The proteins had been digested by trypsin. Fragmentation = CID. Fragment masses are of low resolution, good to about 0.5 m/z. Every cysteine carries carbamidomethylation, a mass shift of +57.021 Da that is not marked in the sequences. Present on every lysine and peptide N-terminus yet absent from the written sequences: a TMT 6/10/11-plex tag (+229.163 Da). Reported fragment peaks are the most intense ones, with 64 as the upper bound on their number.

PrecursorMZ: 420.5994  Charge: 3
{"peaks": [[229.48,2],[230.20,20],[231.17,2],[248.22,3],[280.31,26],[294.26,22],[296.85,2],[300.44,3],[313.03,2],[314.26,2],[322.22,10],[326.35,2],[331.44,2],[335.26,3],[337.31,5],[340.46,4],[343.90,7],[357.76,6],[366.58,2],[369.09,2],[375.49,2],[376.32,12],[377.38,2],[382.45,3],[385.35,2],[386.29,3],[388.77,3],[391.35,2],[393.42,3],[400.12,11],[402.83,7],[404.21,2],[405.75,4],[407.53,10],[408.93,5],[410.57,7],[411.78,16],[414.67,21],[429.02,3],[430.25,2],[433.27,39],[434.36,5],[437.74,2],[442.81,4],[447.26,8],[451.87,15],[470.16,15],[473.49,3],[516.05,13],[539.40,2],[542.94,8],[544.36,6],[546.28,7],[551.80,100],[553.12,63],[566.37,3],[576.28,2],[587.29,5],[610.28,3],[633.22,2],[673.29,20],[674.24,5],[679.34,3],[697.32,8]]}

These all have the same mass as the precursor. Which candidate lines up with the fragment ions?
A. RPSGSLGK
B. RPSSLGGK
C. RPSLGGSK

A, which is RPSGSLGK. In terms of matched b and y ions, the counts are 11 for A, 8 for B and 5 for C.

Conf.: very high
Explained peaks: y1 = 376.32; y1 M+1 = 377.38; b1 = 386.29; y2 = 433.27; y2 M+1 = 434.36; y3 = 546.28